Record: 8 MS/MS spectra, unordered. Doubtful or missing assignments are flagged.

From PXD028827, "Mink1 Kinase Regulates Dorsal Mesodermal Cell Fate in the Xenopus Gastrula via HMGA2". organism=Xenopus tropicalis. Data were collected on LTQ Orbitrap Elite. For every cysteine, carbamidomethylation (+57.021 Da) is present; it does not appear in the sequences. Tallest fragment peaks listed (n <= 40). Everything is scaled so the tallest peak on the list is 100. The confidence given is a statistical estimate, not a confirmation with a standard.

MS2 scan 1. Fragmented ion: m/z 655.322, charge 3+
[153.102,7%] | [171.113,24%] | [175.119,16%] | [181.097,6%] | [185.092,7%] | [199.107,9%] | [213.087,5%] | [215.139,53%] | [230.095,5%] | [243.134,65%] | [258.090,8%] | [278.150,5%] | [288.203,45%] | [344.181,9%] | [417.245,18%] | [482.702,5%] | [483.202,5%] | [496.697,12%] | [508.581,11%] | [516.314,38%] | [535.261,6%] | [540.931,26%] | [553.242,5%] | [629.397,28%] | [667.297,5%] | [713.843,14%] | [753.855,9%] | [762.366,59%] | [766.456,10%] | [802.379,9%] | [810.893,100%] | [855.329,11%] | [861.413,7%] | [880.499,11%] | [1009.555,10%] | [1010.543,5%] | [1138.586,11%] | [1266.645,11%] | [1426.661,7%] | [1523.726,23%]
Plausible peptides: {"IETPPCQQ(deam)ENHLVELR": 0.80, "IETPPCQ(deam)QENHLVELR": 0.10, "IETPPCQQEN(deam)HLVELR": 0.05}
Ion assignments, taking the likeliest candidate: 175.12 (y1); 288.20 (y2); 417.25 (y3); 516.31 (y4); 629.40 (y5); 766.46 (y6); 880.50 (y7); 1138.59 (y9); 1266.65 (y10); 1426.66 (y11); 713.84 (y11 2+); 1523.73 (y12); 762.37 (y12 2+); 810.89 (y13 2+); 540.93 (y13 3+); 861.41 (y14 2+); 243.13 (b2); 344.18 (b3); 753.86 (y12-NH3 2+); 802.38 (y13-NH3 2+); 215.14 (a2); 171.11 (internal TP-CO); 181.10 (internal TP-H2O); 199.11 (internal TP); 230.10 (internal PC-CO); 258.09 (internal PC); 483.20 (internal PPCQ)

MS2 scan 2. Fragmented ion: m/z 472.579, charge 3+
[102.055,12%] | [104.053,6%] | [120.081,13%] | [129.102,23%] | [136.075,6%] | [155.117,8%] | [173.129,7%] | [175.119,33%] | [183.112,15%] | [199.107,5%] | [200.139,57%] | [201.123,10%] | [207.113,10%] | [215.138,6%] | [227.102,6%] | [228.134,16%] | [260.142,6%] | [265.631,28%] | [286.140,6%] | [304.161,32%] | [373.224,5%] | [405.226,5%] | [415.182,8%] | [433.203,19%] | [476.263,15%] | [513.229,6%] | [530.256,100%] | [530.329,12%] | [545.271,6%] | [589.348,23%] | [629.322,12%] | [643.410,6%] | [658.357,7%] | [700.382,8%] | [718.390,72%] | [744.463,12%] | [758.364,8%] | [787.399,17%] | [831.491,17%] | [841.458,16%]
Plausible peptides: {"MKIN(deam)GIEVPEER": 0.99}
Explained intensity: 47%
Bond coverage: 9 of 11
Ion assignments: 175.12 (y1); 304.16 (y2); 433.20 (y3); 530.26 (y4); 265.63 (y4 2+); 629.32 (y5); 758.36 (y6); 260.14 (b2); 373.22 (b3); 545.27 (b5); 658.36 (b6); 787.40 (b7); 513.23 (y4-NH3); 199.11 (internal PE-CO); 227.10 (internal PE); 286.14 (internal IN(deam)G); 415.18 (internal N(deam)GIE); 102.06 (Imm-E); 104.05 (Imm-M)

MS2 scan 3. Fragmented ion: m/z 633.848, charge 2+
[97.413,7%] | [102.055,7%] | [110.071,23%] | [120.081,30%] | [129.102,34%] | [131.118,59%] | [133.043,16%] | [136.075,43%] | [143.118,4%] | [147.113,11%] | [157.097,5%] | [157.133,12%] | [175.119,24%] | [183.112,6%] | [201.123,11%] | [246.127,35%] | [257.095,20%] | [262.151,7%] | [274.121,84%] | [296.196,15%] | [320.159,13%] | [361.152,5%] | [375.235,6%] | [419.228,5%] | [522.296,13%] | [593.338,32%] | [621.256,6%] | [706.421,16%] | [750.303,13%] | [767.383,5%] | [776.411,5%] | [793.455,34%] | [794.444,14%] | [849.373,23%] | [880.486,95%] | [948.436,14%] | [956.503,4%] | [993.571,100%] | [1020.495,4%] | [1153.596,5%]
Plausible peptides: {"LCLSSIAFISR": 0.99}
Explained intensity: 61%
Bond coverage: 10 of 10
Ion assignments: 175.12 (y1); 262.15 (y2); 375.24 (y3); 522.30 (y4); 593.34 (y5); 706.42 (y6); 793.46 (y7); 880.49 (y8); 993.57 (y9); 1153.60 (y10); 274.12 (b2); 246.13 (a2); 183.11 (internal LS-H2O); 201.12 (internal LS); 361.15 (internal CLS); 419.23 (internal SIAF); 120.08 (Imm-F); 133.04 (Imm-C(cam))

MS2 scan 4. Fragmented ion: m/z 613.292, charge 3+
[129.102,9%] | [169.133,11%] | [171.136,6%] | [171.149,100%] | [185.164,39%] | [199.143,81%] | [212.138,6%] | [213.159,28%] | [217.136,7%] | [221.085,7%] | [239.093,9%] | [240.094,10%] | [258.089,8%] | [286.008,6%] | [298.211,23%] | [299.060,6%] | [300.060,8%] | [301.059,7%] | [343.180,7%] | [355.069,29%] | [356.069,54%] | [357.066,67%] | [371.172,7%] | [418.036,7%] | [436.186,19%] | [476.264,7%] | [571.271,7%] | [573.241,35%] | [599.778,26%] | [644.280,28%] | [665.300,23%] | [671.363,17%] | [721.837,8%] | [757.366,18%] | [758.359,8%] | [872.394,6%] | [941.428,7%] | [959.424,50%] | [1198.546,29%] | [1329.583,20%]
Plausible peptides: {"VVVLMGS(ph)ISDLAHCEK": 0.95}
Explained intensity: 72%
Bond coverage: 8 of 15
Ion assignments: 436.19 (y3); 573.24 (y4); 644.28 (y5); 757.37 (y6); 872.39 (y7); 959.42 (y8); 199.14 (b2); 298.21 (b3); 129.10 (y1-H2O); 571.27 (y10-H3PO4 2+); 1198.55 (y11-H3PO4); 599.78 (y11-H3PO4 2+); 1329.58 (y12-H3PO4); 665.30 (y12-H3PO4 2+); 721.84 (y13-H3PO4 2+); 171.15 (a2); 185.16 (internal VL-CO); 213.16 (internal VL); 356.07 (internal MGS(ph)); 758.36 (y6 13C)

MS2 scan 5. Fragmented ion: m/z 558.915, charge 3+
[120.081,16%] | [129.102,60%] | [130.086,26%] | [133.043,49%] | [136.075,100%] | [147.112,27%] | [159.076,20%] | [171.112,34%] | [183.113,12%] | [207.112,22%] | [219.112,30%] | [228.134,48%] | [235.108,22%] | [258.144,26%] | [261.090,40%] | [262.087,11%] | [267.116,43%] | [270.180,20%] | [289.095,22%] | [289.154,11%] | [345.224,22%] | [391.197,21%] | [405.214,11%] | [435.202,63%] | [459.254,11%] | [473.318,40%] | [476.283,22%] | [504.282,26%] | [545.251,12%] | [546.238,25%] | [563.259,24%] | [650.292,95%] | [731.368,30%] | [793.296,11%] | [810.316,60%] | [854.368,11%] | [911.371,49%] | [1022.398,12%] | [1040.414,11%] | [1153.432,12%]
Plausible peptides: {"IGVAYMETCSQCQK": 0.99}
Explained intensity: 79%
Bond coverage: 10 of 13
Ion assignments: 147.11 (y1); 435.20 (y3); 563.26 (y4); 650.29 (y5); 810.32 (y6); 911.37 (y7); 1040.41 (y8); 171.11 (b2); 270.18 (b3); 504.28 (b5); 129.10 (y1-H2O); 130.09 (y1-NH3); 258.14 (y2-NH3); 545.25 (y4-H2O); 546.24 (y4-NH3); 793.30 (y6-NH3); 1022.40 (y8-H2O); 1153.43 (y9-H2O); 476.28 (a5); 207.11 (internal AY-CO); 228.13 (internal GVA); 235.11 (internal AY); 261.09 (internal ME); 262.09 (internal TC); 289.10 (internal QC); 391.20 (internal GVAY); 133.04 (Imm-C(cam)); 136.08 (Imm-Y)

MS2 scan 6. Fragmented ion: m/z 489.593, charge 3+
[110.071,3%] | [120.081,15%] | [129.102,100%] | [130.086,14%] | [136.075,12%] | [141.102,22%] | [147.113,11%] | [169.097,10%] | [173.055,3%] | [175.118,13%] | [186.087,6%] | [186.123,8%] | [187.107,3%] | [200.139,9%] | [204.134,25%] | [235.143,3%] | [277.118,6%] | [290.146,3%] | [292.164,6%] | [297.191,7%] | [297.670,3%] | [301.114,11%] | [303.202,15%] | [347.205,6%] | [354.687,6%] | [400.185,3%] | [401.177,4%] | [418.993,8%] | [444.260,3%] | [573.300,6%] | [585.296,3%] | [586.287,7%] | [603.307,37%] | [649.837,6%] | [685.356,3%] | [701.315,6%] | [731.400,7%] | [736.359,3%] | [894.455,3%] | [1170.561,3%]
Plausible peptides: {"PAKFEYKN(deam)GQVGK": 0.65, "PAKFEYKNGQ(deam)VGK": 0.30}
Ion assignments, taking the likeliest candidate: 147.11 (y1); 204.13 (y2); 303.20 (y3); 603.31 (y6); 731.40 (y7); 894.46 (y8); 1170.56 (y10); 649.84 (y11 2+); 685.36 (y12 2+); 169.10 (b2); 297.19 (b3); 444.26 (b4); 573.30 (b5); 736.36 (b6); 129.10 (y1-H2O); 130.09 (y1-NH3); 186.12 (y2-H2O); 187.11 (y2-NH3); 586.29 (y6-NH3); 141.10 (a2); 173.06 (internal N(deam)G); 186.09 (internal GQ); 200.14 (internal AK); 277.12 (internal FE); 292.16 (internal YK); 301.11 (internal N(deam)GQ); 347.21 (internal AKF); 400.19 (internal N(deam)GQV); 120.08 (Imm-F); 136.08 (Imm-Y)

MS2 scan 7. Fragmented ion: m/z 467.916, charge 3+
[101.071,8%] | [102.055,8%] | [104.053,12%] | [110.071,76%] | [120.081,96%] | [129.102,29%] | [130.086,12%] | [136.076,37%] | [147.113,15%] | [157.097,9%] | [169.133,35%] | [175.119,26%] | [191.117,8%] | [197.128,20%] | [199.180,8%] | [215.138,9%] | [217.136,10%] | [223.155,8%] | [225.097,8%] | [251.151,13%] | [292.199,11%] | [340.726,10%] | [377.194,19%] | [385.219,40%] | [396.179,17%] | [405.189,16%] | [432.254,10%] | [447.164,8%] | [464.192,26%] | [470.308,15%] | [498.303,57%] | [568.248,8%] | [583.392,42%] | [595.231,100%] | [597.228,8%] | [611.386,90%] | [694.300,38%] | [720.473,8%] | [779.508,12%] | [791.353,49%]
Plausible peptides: {"IRDLLPVMCER": 0.99}
Explained intensity: 57%
Bond coverage: 7 of 10
Ion assignments: 175.12 (y1); 464.19 (y3); 595.23 (y4); 694.30 (y5); 791.35 (y6); 396.18 (y6 2+); 385.22 (b3); 498.30 (b4); 611.39 (b5); 447.16 (y3-NH3); 470.31 (a4); 583.39 (a5); 169.13 (internal PV-CO); 197.13 (internal PV); 102.06 (Imm-E); 104.05 (Imm-M)

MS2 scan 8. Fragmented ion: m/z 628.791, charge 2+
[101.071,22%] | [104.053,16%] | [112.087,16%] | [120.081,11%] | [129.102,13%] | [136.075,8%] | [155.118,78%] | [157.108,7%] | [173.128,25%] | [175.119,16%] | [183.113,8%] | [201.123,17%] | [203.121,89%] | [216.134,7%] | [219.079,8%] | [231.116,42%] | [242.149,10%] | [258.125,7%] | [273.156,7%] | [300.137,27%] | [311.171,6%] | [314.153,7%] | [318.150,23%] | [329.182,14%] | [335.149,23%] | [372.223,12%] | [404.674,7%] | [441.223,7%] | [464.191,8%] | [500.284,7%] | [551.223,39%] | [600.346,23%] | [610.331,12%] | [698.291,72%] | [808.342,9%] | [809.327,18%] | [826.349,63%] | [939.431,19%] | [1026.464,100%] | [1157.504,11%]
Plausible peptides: {"VMSLQFSECR": 0.99}
Explained intensity: 79%
Bond coverage: 9 of 9
Ion assignments: 175.12 (y1); 335.15 (y2); 464.19 (y3); 551.22 (y4); 698.29 (y5); 826.35 (y6); 939.43 (y7); 1026.46 (y8); 1157.50 (y9); 231.12 (b2); 318.15 (b3); 157.11 (y1-H2O); 808.34 (y6-H2O); 809.33 (y6-NH3); 404.67 (y6-H2O 2+); 300.14 (b3-H2O); 203.12 (a2); 173.13 (internal SL-CO); 183.11 (internal SL-H2O); 201.12 (internal SL); 219.08 (internal MS); 242.15 (internal LQ); 311.17 (internal SLQ-H2O); 329.18 (internal SLQ); 101.07 (Imm-Q); 104.05 (Imm-M); 112.09 (Imm-R-NH3); 120.08 (Imm-F)